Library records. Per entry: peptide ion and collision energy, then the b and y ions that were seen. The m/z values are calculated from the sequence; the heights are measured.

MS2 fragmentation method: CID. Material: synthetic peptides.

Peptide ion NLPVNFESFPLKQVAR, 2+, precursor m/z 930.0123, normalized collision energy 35
325.187 1 b3
345.224 1 y3
424.255 1 b4
473.283 2 y4
523.311 1 y9^2+
538.298 1 b5
601.378 1 y5
661.367 1 y11^2+
685.367 1 b6
693.874 1 b12^2+
714.462 1 y6
718.388 6 y12^2+
767.922 1 y13^2+
811.515 14 y7
814.409 1 b7
816.449 100 y14^2+
842.956 1 b15^2+
872.991 3 y15^2+
901.441 1 b8
958.583 5 y8
1045.615 10 y9
1048.510 1 b9
1145.563 1 b10
1174.658 9 y10
1258.647 1 b11
1321.726 5 y11
1386.742 1 b12
1435.769 4 y12
1514.800 1 b13
1534.838 1 y13
1613.869 1 b14
1631.890 4 y14
1684.906 1 b15

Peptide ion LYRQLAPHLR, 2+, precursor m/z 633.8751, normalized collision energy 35
277.155 17 b2
288.203 7 y2
297.180 1 y5^2+
337.703 3 b5^2+
373.221 11 b6^2+
421.748 6 b7^2+
425.262 4 y3
433.256 44 b3
490.277 70 b8^2+
495.801 18 y8^2+
522.315 100 y4
546.819 41 b9^2+
561.314 18 b4
577.333 46 y9^2+
593.352 99 y5
674.398 17 b5
706.436 26 y6
745.436 82 b6
834.494 85 y7
842.488 6 b7
979.547 23 b8
990.596 4 y8
1092.631 75 b9
1153.659 1 y9

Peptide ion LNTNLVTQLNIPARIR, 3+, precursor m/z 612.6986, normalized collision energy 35
175.119 1 y1
228.134 8 b2
258.174 1 y4^2+
288.203 1 y2
306.701 1 y5^2+
329.182 3 b3
363.243 1 y6^2+
420.264 3 y7^2+
443.225 2 b4
444.304 1 y3
476.806 3 y8^2+
515.341 1 y4
540.835 5 y9^2+
556.309 6 b5
591.359 54 y10^2+
612.394 1 y5
640.893 76 y11^2+
655.377 2 b6
697.436 27 y12^2+
754.457 37 y13^2+
756.425 2 b7
774.946 1 b14^2+
804.981 100 y14^2+
831.489 1 b15^2+
839.521 1 y7
862.002 16 y15^2+
884.484 1 b8
952.605 1 y8
997.568 1 b9
1111.611 1 b10
1224.695 1 b11

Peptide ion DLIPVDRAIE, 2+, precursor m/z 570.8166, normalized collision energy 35
229.118 16 b2
261.145 3 y2
302.158 1 y5^2+
332.182 1 y3
342.202 24 b3
400.219 18 y7^2+
405.229 1 b7^2+
439.255 3 b4
440.748 5 b8^2+
456.761 14 y8^2+
488.283 4 y4
497.290 17 b9^2+
538.324 4 b5
603.310 2 y5
653.350 2 b6
702.378 1 y6
799.431 100 y7
809.452 1 b7
880.489 6 b8
912.515 3 y8
993.573 13 b9
1025.599 1 y9

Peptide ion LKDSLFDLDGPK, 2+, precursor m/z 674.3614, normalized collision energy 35
242.186 10 b2
244.166 2 y2
301.187 25 y3
357.213 10 b3
396.200 1 y7^2+
410.216 1 b7^2+
416.214 3 y4
444.245 4 b4
496.258 1 y9^2+
524.271 1 b9^2+
529.298 20 y5
553.772 1 y10^2+
557.329 18 b5
601.309 1 b11^2+
617.819 36 y11^2+
644.325 17 y6
704.398 7 b6
791.393 49 y7
819.425 15 b7
904.477 13 y8
932.509 3 b8
991.509 30 y9
1047.536 35 b9
1104.557 2 b10
1106.536 100 y10
1201.610 1 b11
1234.631 1 y11

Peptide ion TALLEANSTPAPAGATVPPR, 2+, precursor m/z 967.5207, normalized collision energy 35
272.172 1 y2
286.176 1 b3
369.224 58 y3
399.260 1 b4
468.293 4 y4
517.293 1 y11^2+
528.303 2 b5
567.817 1 y12^2+
569.341 6 y5
599.340 2 b6
611.333 1 y13^2+
640.378 2 y6
668.354 1 y14^2+
697.399 7 y7
713.383 3 b7
768.394 2 y16^2+
768.436 2 y8
800.415 7 b8
824.936 2 y17^2+
865.489 36 y9
901.463 25 b9
936.526 2 y10
998.515 1 b10
1033.579 100 y11
1069.552 10 b11
1134.627 20 y12
1166.605 1 b12
1221.659 9 y13
1237.642 4 b13
1294.664 1 b14
1335.702 7 y14
1365.701 3 b15
1406.739 7 y15
1466.749 2 b16
1535.781 2 y16
1565.817 64 b17
1648.865 1 y17
1662.870 1 b18
1759.922 1 b19

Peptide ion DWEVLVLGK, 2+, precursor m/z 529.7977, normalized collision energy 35
204.134 12 y2
302.114 45 b2
317.218 29 y3
379.245 1 y7^2+
416.287 22 y4
431.156 31 b3
472.284 2 y8^2+
628.439 41 y6
643.309 15 b5
742.377 16 b6
757.482 100 y7
855.461 16 b7
912.483 2 b8
943.561 1 y8

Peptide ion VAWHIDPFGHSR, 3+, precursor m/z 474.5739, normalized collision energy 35
171.113 3 b2
175.119 6 y1
200.109 5 y3^2+
228.619 17 y4^2+
262.151 10 y2
302.154 3 y5^2+
304.171 2 b5^2+
350.680 26 y6^2+
357.192 5 b3
399.210 5 y3
408.193 5 y7^2+
410.211 6 b7^2+
456.231 100 y4
464.735 6 y8^2+
494.251 2 b4
512.256 3 b9^2+
533.265 6 y9^2+
580.785 10 b10^2+
603.300 6 y5
607.335 3 b5
624.301 3 b11^2+
626.305 10 y10^2+
661.823 7 y11^2+
700.353 6 y6
722.362 17 b6
815.379 1 y7
819.415 2 b7
928.464 1 y8
966.483 1 b8